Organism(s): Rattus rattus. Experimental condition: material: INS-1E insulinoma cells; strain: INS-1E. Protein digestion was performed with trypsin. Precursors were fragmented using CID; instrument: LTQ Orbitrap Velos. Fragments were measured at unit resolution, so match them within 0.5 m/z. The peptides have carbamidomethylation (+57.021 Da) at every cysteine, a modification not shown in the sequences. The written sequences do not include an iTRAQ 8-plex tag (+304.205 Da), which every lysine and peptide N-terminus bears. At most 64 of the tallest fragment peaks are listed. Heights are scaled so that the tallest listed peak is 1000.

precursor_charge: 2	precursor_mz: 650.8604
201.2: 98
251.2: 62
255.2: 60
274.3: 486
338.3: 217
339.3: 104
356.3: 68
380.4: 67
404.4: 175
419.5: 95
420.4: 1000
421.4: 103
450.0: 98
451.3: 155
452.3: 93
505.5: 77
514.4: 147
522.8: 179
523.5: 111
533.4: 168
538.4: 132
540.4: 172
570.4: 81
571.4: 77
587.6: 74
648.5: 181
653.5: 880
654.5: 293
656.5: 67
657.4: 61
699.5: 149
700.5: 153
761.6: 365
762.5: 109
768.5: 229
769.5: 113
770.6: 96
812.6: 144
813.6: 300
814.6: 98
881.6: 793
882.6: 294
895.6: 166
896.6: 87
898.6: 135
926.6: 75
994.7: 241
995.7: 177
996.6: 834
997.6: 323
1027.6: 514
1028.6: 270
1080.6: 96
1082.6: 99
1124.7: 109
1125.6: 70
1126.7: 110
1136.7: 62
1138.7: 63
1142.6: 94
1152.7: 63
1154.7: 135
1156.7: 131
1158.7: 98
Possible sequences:
#1 DIDIHEVR - 99%
Elemental formula: C49[13C]7H93N16[15N]O18
Precursor mass error: -2.1 ppm
Cleavages seen: 7 of 7
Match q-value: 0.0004
Precursor neutral mass: 1299.706 Da
Order taken from the database: none
Annotation:
  420.4 b(1)
  653.5 y(5)
  881.6 y(7)
  1027.6 b(6)
  274.3 y(2)
  761.6 b(4)
  882.6 y(7) isotope
  654.5 y(5) isotope
  1028.6 b(6) isotope
  768.5 y(6)
  648.5 b(3)
  540.4 y(4)
  533.4 b(2)
  514.4 b(6)++
  898.6 b(5)
  769.5 y(6) isotope
  1126.7 b(7)
  762.5 b(4) isotope
  421.4 b(1) isotope
  450.0 b(5)++
  505.5 a(2)